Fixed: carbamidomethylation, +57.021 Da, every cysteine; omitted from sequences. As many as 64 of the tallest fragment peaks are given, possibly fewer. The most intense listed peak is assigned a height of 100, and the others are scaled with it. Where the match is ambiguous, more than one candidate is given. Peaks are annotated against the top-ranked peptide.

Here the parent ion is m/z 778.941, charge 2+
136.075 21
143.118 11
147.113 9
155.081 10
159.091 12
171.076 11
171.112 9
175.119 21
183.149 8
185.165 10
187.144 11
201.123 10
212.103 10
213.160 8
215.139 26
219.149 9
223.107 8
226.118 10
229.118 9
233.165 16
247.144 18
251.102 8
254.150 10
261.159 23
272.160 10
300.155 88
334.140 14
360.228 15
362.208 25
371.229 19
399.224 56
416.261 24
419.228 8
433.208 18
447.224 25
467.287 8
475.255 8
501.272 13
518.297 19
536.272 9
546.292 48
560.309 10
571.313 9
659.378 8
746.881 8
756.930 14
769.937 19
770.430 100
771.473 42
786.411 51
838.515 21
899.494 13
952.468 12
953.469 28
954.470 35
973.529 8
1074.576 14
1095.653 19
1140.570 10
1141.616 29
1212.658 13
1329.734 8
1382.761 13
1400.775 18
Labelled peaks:
m/z 175.119: y1+ +R
m/z 416.261: y4+ +ALG
m/z 771.473: y7+ +ILE
m/z 973.529: y9+ +SD
m/z 1074.576: y10+ +T
m/z 1329.734: y13+ +AAI
m/z 1400.775: y14+ +A
m/z 786.411: b8+
m/z 899.494: b9+ +I
m/z 1141.616: b11+ +LE
m/z 571.313: b11++
m/z 1212.658: b12+ +A
m/z 1382.761: b14+ +LG
m/z 769.937: precursor-H2O++
m/z 770.430: precursor-NH3++
ID: RAAAITSDILEALGR
Posterior probability: 0.99
Chemical formula: C66H117N21O22
Monoisotopic mass: 1555.8682 Da
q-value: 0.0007
Source protein: Periostin (POSTN, Q15063)
Position in protein: 251-265
Observed mass: 1555.867 Da
Order not fixed by the main ion series: A3-I5, S7-D8, L10-E11, L13-G14

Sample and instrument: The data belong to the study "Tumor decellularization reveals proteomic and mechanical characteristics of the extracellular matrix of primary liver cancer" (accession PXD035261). Origin (species): Homo sapiens. The digestion used trypsin. Measured on Orbitrap Fusion Lumos (HCD).